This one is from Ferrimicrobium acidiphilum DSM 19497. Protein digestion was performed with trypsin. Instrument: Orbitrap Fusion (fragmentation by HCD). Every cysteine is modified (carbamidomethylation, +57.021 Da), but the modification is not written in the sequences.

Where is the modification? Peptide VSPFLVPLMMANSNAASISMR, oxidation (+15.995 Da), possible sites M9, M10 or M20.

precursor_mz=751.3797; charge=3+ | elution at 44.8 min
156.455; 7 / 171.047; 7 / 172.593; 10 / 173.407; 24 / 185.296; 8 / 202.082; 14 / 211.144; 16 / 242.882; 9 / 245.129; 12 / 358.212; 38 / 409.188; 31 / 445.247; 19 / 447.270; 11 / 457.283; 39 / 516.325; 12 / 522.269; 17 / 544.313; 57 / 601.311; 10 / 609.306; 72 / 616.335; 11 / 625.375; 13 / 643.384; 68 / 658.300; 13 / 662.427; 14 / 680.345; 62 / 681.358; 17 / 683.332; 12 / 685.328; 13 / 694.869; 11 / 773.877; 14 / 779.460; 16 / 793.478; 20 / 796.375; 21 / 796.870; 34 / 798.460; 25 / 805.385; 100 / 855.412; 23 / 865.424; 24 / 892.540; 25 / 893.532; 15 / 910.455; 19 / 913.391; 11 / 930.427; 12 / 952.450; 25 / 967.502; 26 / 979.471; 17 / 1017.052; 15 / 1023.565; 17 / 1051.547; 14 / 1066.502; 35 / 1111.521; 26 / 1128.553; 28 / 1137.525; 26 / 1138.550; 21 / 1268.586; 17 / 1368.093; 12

The site of modification is M20; the peptide is VSPFLVPLMMANSNAASISM[Oxidation]R. What is seen for y5 at 609.306, y6 at 680.345 and y10 at 1066.502 fits M20 and does not fit M10. The ion evidence from y5 at 609.306, y6 at 680.345 and y10 at 1066.502 matches a modified M20 and not a modification on M9.

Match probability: 99%
Fragment annotation: 202.082 is int. NS | 211.144 is int. PL | 245.129 is int. PF | 358.212 is int. PFL | 409.188 is y3 | 445.247 is int. SPFL | 457.283 is int. PFLV | 522.269 is y4 | 544.313 is b5 | 609.306 is y5 | 625.375 is b6-H2O | 643.384 is b6 | 680.345 is y6 | 796.375 is y15-H2O++ | 796.870 is y15-NH3++ | 805.385 is y15++ | 865.424 is y8 | 952.450 is y9 | 1066.502 is y10 | 1137.525 is y11 | 1268.586 is y12